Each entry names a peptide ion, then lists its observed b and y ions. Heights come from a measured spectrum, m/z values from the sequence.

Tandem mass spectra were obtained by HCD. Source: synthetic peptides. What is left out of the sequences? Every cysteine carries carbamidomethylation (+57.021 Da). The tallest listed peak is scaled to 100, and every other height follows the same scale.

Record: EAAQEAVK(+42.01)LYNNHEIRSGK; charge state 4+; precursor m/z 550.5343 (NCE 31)
147.113	6	y1
201.087	8	b2
204.134	2	y2
280.679	2	y5++
291.166	2	y3
352.184	2	y9+++
400.183	4	b4
413.730	1	y7++
444.234	4	y11+++
447.267	7	y4
470.752	6	y8++
500.935	18	y12+++
527.773	17	y9++
529.225	7	b5
533.958	17	y13+++
557.637	7	y14+++
560.352	8	y5
600.262	9	b6
609.305	63	y10++
665.847	100	y11++
689.394	8	y6
699.331	3	b7
750.900	87	y12++
800.434	23	y13++
826.453	8	y7
835.952	10	y14++
900.474	9	y15++
940.496	4	y8
1054.539	4	y9
1217.602	4	y10

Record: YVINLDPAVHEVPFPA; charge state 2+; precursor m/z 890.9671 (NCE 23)
187.108	100	y2
263.139	10	b2
334.176	3	y3
376.223	7	b3
431.229	47	y4
490.266	9	b4
603.350	11	b5
675.856	6	b12++
718.377	13	b6
724.383	8	b13++
759.901	5	y14++
796.399	7	y7
797.917	14	b14++
846.443	12	b15++
985.535	5	b9
1063.557	23	y10
1178.584	19	y11
1291.668	5	y12
1350.705	59	b12
1405.711	8	y13
1518.795	4	y14
1594.826	22	b14

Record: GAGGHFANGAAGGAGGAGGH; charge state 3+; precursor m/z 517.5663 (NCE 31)
129.066	14	b2
156.077	68	y1
186.087	17	b3
213.098	14	y2
228.104	2	y6++
243.109	9	b4
263.622	8	y7++
264.122	1	b6++
270.120	29	y3
292.133	5	y8++
320.644	7	y9++
341.157	14	y4
356.162	3	y10++
356.662	3	b8++
380.168	5	b5
385.172	10	b9++
398.178	55	y5
420.691	12	b10++
455.200	100	y6
456.210	25	b11++
477.213	2	y13++
484.720	7	b12++
513.231	6	b13++
526.237	23	y7
527.236	12	b6
583.258	32	y8
598.273	7	b7
640.280	63	y9
641.290	25	b17++
711.317	29	y10
712.316	18	b8
769.338	31	b9
782.354	3	y11
840.375	40	b10
911.412	10	b11
968.433	3	b12
1025.455	4	b13

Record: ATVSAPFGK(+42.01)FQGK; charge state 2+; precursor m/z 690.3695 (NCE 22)
173.092	3	b2
204.134	3	y2
272.160	2	b3
332.193	2	y3
359.193	6	b4
430.230	13	b5
475.758	15	y8++
479.261	4	y4
511.277	6	y9++
554.793	5	y10++
604.327	13	y11++
654.851	1	y12++
706.388	4	y6
853.457	2	y7
901.478	2	b9
950.509	100	y8
1021.547	11	y9
1108.579	18	y10
1176.605	2	b11
1207.647	2	y11

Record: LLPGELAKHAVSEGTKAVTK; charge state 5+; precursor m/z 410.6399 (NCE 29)
147.113	40	y1
227.175	48	b2
248.160	27	y2
273.684	7	y5++
324.208	6	y6++
347.229	10	y3
352.719	38	y7++
406.240	2	b12+++
409.895	95	y12+++
417.240	7	y8++
418.266	36	y4
449.254	2	b13+++
452.593	6	y13+++
460.756	41	y9++
476.272	10	y14+++
510.292	22	b5
513.967	26	y15+++
545.809	44	y11++
556.981	15	y16+++
575.988	100	y17+++
608.339	19	y18+++
614.338	37	y12++
647.409	6	y6
678.386	6	y13++
704.430	16	y7
713.904	7	y14++
770.446	8	y15++
833.473	6	y8
920.505	21	y9
1019.573	3	y10
1090.610	3	y11

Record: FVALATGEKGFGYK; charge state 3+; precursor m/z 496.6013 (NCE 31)
147.113	15	y1
247.144	28	b2
310.176	4	y2
318.181	6	b3
367.198	4	y3
443.227	4	y8++
493.751	25	y9++
514.266	2	y4
529.269	45	y10++
571.287	10	y5
585.811	29	y11++
621.330	100	y12++
670.864	16	y13++
699.382	7	y6
828.425	3	y7
885.446	18	y8
986.494	18	y9
1057.531	22	y10
1170.615	1	y11

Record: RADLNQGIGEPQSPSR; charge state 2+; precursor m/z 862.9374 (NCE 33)
175.119	33	y1
343.172	83	b3
671.347	100	y6
1027.517	17	y10
1054.528	100	b10
1366.671	17	b13
1382.702	50	y13

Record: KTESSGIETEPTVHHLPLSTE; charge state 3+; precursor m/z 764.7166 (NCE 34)
148.060	93	y1
230.150	13	b2
249.108	100	y2
336.140	15	y3
352.185	1	b7++
359.193	11	b3
416.706	5	b8++
446.225	10	b4
449.224	5	y4
467.230	6	b9++
531.751	2	b10++
533.257	5	b5
546.277	43	y5
590.278	24	b6
615.828	5	y11++
659.361	7	y6
703.362	41	b7
730.873	1	y13++
748.865	22	b14++
795.394	4	y14++
796.420	12	y7
817.394	34	b15++
832.405	26	b8
851.936	2	y15++
873.936	26	b16++
922.463	2	b17++
933.452	15	b9
979.005	4	b18++
1032.547	2	y9
1062.495	17	b10
1133.595	2	y10
1230.648	10	y11
1260.595	2	b12
1359.690	4	y12
1496.723	2	b14

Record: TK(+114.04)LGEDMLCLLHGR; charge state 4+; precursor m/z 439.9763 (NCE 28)
175.119	11	y1
185.103	9	y3++
232.140	21	y2
290.166	7	y7+++
298.187	8	y5++
322.174	5	b5++
344.193	24	b2
369.199	56	y3
378.203	85	y6++
379.688	4	b6++
434.745	100	y7++
457.277	14	b3
482.283	52	y4
500.265	35	y8++
514.298	14	b4
557.778	47	y9++
595.367	53	y5
622.300	15	y10++
643.341	12	b5
650.810	42	y11++
707.352	12	y12++
755.398	61	y6
758.368	34	b6
868.482	14	y7
889.408	10	b7

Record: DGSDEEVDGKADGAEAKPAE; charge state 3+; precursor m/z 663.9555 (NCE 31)
148.060	7	y1
173.056	34	b2
219.098	6	y2
260.088	20	b3
316.150	100	y3
375.115	18	b4
444.245	12	y4
504.157	9	b5
515.282	16	y5
543.775	4	y11++
572.286	29	y12++
629.799	42	y13++
633.200	7	b6
644.325	14	y6
679.333	39	y14++
715.362	5	y7
732.268	3	b7
743.855	30	y15++
772.384	13	y8
808.376	16	y16++
865.889	16	y17++
887.411	9	y9
909.405	5	y18++
958.448	11	y10
1103.449	1	b11
1143.564	2	y12
1258.591	2	y13

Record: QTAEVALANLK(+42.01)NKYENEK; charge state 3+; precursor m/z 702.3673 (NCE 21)
147.113	1	y1
230.114	7	b2
430.193	3	b4
462.725	1	y7++
661.341	8	y10++
696.859	31	y11++
753.402	39	y12++
788.920	100	y13++
838.454	49	y14++
902.976	14	y15++
938.494	38	y16++
979.995	1	b17++
989.018	6	y17++